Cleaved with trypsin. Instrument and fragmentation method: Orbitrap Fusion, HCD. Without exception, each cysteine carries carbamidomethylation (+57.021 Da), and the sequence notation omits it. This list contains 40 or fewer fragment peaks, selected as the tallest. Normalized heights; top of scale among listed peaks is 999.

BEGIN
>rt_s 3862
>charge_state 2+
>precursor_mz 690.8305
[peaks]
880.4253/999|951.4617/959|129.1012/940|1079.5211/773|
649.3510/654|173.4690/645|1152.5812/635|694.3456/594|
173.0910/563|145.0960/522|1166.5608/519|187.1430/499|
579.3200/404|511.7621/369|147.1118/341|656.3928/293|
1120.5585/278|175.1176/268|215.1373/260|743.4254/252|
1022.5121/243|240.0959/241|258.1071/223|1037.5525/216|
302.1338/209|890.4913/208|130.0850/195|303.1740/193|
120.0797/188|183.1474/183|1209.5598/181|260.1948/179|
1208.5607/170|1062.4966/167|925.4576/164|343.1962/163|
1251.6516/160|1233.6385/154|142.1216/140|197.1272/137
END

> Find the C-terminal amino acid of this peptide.
Arginine (R)

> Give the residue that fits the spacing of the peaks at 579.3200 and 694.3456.
Peak-to-peak difference 115.0256; matches aspartate (D), residue mass 115.0269.

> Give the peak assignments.
y6 at 880.4253; y7 at 951.4617; y8 at 1079.5211; y5 at 694.3456; b2 at 173.0910; a2 at 145.0960; y4 at 579.3200; y1 at 175.1176; internal-EQ-H2O at 240.0959; internal-EQ at 258.1071; b3 at 302.1338; y2 at 303.1740; y9 isotope at 1209.5598; y9 at 1208.5607; y8-NH3 at 1062.4966

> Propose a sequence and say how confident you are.
TAEQAWDYLQR
Certainty: very high
Looks chimeric with: KVDFFSPEVAIK, 2+, precursor 690.38. Ions: y1 at 147.1118; y2 at 260.1948; b3 at 343.1962; y6 at 656.3928; y7 at 743.4254; y8 at 890.4913; y9 at 1037.5525; b10 at 1120.5585; y10 at 1152.5812; b11 at 1233.6385; y11 at 1251.6516